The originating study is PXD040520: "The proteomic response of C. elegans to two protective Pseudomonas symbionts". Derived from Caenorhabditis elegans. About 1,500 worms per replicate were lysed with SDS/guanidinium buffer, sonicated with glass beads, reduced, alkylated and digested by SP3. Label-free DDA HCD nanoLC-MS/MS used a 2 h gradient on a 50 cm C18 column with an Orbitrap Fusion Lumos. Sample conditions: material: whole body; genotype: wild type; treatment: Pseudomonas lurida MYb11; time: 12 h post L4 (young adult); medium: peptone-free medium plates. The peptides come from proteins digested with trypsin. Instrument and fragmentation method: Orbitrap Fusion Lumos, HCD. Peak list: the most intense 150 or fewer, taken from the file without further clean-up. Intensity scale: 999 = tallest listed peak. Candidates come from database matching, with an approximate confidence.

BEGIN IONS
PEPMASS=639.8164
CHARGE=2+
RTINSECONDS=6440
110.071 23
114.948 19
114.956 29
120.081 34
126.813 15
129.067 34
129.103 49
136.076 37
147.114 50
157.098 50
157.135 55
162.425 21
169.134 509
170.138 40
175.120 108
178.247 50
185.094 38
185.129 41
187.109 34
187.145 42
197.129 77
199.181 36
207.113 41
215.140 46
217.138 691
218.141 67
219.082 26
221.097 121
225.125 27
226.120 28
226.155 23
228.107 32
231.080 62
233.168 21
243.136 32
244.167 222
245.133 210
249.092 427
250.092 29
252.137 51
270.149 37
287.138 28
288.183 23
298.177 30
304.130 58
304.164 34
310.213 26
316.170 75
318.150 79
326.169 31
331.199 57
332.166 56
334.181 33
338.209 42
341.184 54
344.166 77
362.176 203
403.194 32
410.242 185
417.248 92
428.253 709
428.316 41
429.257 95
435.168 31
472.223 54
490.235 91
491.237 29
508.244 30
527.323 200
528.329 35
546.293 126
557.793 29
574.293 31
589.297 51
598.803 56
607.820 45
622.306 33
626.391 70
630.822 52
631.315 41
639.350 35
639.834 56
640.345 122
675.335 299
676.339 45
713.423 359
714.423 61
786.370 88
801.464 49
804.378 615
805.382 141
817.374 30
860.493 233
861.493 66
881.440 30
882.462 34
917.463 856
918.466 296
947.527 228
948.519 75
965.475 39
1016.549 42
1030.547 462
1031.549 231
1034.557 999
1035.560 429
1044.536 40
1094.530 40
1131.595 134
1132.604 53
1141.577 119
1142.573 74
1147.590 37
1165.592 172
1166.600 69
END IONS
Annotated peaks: y1 175.120; y2 304.164; y3 417.248; y4 546.293; y5 675.335; y6 804.378; y7 917.463; y8 1030.547; y9 1131.595; b2 249.092; b3 362.176; y2-NH3 287.138; y6-H2O 786.370; y9-NH3++ 557.793; b2-CH4SO 185.094; b2-H2O 231.080; b3-CH4SO 298.177; b3-H2O 344.166; a2 221.097; a3 334.181; precursor-CH4SO++ 607.820; y5 isotope 676.339; y6 isotope 805.382; y7 isotope 918.466; y8 isotope 1031.549; y9 isotope 1132.604
Shortlist:
1. M[Oxidation]TLLEEELER: 99%
Modifications: oxidation on M1; Calculated monoisotopic mass: 1277.6173 Da; Error: +0.7 ppm; Backbone bonds with an ion: 9 of 9; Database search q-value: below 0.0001; Protein: Tropomyosin isoforms a/b/d/f (lev-11, Q22866); Residues: 92-101; Organism: Caenorhabditis elegans; Measured neutral mass: 1277.618 Da; Stretches of unproven order: none
Likely co-fragmented peptide: IMSSFSVVPSPK (2+, m/z 639.84): y1 147.114; y2 244.167; b2 245.133; y3 331.199; b3 332.166; y4 428.253; y5 527.323; y6 626.391; y7 713.423; y8 860.493; y9 947.527; y10 1034.557; y11 1165.592